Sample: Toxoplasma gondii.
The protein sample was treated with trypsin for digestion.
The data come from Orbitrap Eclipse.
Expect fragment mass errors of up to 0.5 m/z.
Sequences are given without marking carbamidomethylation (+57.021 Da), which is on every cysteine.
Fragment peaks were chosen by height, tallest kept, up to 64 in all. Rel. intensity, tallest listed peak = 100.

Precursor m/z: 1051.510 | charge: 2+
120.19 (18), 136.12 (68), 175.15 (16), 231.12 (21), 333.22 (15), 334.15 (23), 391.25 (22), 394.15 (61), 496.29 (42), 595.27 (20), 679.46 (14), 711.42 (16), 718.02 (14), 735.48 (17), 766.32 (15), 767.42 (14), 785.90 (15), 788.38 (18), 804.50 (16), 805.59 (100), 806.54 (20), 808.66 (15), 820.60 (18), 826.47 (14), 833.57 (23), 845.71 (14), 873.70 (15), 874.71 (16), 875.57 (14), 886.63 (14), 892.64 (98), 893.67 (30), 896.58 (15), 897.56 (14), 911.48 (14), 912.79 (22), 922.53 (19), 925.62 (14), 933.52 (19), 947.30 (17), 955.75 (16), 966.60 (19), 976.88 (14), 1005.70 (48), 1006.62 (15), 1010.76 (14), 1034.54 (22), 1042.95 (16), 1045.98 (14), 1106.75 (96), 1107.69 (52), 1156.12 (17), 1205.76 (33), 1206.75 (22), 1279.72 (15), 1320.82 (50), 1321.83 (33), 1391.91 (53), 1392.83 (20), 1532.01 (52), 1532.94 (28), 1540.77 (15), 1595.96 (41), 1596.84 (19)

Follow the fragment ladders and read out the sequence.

The uncharged mass of the precursor at m/z 1051.510 (2+) is 2101.005 Da.

For the y series, read from the C-terminus and start from water plus a proton (19.018):
y1 175.15: +156.13 = R
y3 333.22: +158.07 = a gap that may be A + S, or G + T (this step gives no order)
y4 496.29: +163.07 = Y
y(n) 805.59: +309.30 = residues left unassigned
y(n) 892.64: +87.05 = S
y(n) 1005.70: +113.06 = L/I
y(n) 1106.75: +101.05 = T
y(n) 1205.76: +99.01 = V
y(n) 1320.82: +115.06 = D
y(n) 1391.91: +71.09 = A
y(n) 1595.96: +204.05 = a gap that may be F + G, or G + M(+15.99) (this step gives no order)
Final y -> MH+: 506.05 = residues left unassigned

b series, read from the N-terminus, beginning at a proton (1.007):
b2 231.12: +230.11 = a gap that may be D + D, or E + T, or M + V (this step gives no order)
b3 394.15: +163.03 = Y
b(n) 711.42: +317.27 = a gap that may be M + W (this step gives no order)

Joining the ladders at b 394.15 and y 1595.96: 112.91 = L/I

From these steps alone: [230.11]YL[204.05]ADVTLS[309.30]Y[158.07]R. L is written for L/I.

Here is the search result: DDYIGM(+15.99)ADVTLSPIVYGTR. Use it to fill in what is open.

DD weighs 230.054, for the gap of 230.11.
GM(+15.99) weighs 204.057, for the gap of 204.05.
PIV weighs 309.205, for the gap of 309.30.
GT weighs 158.069, for the gap of 158.07.
Total: 2101.004 Da calculated, 2101.005 Da from the precursor.

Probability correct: 99%
Ion assignments: 805.59 y7+ | 892.64 y8+ | 1106.75 y10+ | 136.12 immonium Y | 394.15 b3+ | 1391.91 y13+ | 1107.69 y10+ isotope | 1320.82 y12+ | 1005.70 y9+ | 496.29 y4+ | 1595.96 y15+ | 1205.76 y11+ | 1321.83 y12+ isotope | 893.67 y8+ isotope | 1206.75 y11+ isotope | 231.12 b2+ | 806.54 y7+ isotope | 1392.83 y13+ isotope | 1596.84 y15+ isotope | 1042.95 precursor-H2O++ | 711.42 b6+ | 175.15 y1+ | 1006.62 y9+ isotope | 333.22 y3+ | 1279.72 b12-H2O+